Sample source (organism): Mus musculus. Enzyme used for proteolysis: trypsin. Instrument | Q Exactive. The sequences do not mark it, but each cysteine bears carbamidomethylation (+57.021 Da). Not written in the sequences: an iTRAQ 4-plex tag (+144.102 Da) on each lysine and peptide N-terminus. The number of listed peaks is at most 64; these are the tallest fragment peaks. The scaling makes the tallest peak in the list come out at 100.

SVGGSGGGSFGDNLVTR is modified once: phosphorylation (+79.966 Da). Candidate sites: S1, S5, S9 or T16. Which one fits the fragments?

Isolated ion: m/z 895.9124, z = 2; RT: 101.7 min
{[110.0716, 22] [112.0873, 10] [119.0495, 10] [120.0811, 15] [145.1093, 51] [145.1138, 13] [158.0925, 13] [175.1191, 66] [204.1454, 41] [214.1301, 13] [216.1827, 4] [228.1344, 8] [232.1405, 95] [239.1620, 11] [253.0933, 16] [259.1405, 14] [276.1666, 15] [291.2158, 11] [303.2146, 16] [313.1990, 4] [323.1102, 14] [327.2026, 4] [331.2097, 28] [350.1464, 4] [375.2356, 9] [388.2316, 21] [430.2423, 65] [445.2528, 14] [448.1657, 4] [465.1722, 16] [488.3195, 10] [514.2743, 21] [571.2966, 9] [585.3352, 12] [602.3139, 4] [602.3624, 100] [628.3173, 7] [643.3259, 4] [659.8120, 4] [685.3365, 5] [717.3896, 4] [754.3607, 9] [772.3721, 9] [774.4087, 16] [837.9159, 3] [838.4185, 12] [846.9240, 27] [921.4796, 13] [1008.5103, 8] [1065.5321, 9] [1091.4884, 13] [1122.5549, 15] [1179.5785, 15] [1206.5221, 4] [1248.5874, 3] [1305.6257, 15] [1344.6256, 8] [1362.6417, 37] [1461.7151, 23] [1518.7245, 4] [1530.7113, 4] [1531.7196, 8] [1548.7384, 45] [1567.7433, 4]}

S5 bears the modification, and the peptide is SVGGS[Phospho]GGGSFGDNLVTR. Placement on S5 fits b1 at 232.1405, b2 at 331.2097 and b3 at 388.2316; placement on S1 does not. Ion evidence (y10 at 1065.5321, y11 at 1122.5549 and y12 at 1179.5785) fits S5, not S9. Agreement with y5 at 602.3624, y7 at 774.4087 and y11 at 1122.5549 is found for S5 but not for T16.

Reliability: high
Matched peaks:
| m/z | ion |
|---|---|
| 112.0873 | R-17 immonium |
| 120.0811 | F immonium |
| 145.1093 | cleaved tag |
| 158.0925 | y1-17 |
| 175.1191 | y1 |
| 204.1454 | a1 |
| 228.1344 | int NL |
| 232.1405 | b1 |
| 259.1405 | y2-17 |
| 276.1666 | y2 |
| 303.2146 | a2 |
| 313.1990 | b2-18 |
| 327.2026 | int NLV |
| 331.2097 | b2 |
| 375.2356 | y3 |
| 388.2316 | b3 |
| 445.2528 | b4 |
| 488.3195 | y4 |
| 514.2743 | b5-98 |
| 571.2966 | b6-98 |
| 585.3352 | y5-17 |
| 602.3624 | y5 |
| 628.3173 | b7-98 |
| 685.3365 | b8-98 |
| 717.3896 | y6 |
| 772.3721 | b9-98 |
| 774.4087 | y7 |
| 846.9240 | parent-98(2+) |
| 921.4796 | y8 |
| 1008.5103 | y9 |
| 1065.5321 | y10 |
| 1091.4884 | b12-98 |
| 1122.5549 | y11 |
| 1179.5785 | y12 |
| 1248.5874 | y13-98 |
| 1305.6257 | y14-98 |
| 1362.6417 | y15-98 |
| 1461.7151 | y16-98 |
| 1518.7245 | b16-98 |